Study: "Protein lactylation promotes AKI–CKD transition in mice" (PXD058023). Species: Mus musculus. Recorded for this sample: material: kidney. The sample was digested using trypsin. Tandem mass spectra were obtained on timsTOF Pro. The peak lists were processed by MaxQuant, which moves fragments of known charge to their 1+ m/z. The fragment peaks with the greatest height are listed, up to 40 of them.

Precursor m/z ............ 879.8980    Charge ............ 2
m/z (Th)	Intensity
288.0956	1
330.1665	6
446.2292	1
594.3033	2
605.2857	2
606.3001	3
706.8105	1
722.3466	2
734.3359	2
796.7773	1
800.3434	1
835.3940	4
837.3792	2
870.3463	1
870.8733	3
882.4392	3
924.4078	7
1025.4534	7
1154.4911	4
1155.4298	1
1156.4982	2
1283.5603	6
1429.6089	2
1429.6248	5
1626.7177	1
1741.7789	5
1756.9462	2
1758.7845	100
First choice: SM(ox)SLALGTM(ox)TEEETAR
Probability correct: 90%
Mods: oxidation on M2 and oxidation on M9
Chemical formula: C69H119N19O30S2
Calculated mass: 1757.7812 Da
Error: +0.2 ppm
Bond coverage: 4 of 15
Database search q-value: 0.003
From protein: Ankyrin repeat domain-containing protein 63 (Ankrd63, A2ARS0)
Protein positions: 266-281
Protein's organism: Mus musculus
Precursor neutral mass: 1757.781 Da
Residues whose order the peaks leave open: S1-M9, E13-R16
Peak labels: 605.29: y5, 734.34: y6, 835.39: y7, 870.87: prec-H2O(2+), 924.41: b9, 1025.45: b10, 1154.49: b11, 1283.56: b12, 1758.78: prec